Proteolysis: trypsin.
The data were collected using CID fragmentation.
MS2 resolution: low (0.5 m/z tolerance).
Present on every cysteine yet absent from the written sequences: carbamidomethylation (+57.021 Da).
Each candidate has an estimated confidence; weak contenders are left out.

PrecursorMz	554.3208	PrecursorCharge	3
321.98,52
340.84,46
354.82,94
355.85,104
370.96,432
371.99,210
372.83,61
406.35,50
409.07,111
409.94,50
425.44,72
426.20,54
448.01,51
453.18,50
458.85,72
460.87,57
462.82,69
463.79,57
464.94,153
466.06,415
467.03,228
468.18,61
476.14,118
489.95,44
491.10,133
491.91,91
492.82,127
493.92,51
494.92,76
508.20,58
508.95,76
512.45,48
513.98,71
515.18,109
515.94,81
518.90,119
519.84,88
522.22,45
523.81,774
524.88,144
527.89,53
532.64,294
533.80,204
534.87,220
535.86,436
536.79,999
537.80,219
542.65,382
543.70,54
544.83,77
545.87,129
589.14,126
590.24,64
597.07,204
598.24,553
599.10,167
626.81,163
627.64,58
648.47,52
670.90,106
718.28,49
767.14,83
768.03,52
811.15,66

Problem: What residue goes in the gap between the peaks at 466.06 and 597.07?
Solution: For a gap of 131.01, the match is methionine (M), with residue mass 131.04.

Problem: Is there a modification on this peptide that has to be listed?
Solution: No, nothing to report.

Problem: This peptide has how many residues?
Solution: The peptide is 15 residues long.

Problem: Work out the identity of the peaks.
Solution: 523.81 [b10-H2O++] | 598.24 [b11++] | 466.06 [y4] | 532.64 [b10++] | 597.07 [y5] | 626.81 [b12++] | 476.14 [b9++] | 409.07 [y3] | 767.14 [y14++] | 462.82 [y8++] | 811.15 [y7]

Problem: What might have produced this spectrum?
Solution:
1. QLPLTALLTLMGSFR, 99%

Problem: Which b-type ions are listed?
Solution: b9, b10, b11 and b12.

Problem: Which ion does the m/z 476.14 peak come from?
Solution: The signal at m/z 476.14 corresponds to b9++, namely the first 9 residues (QLPLTALLT), charge 2+.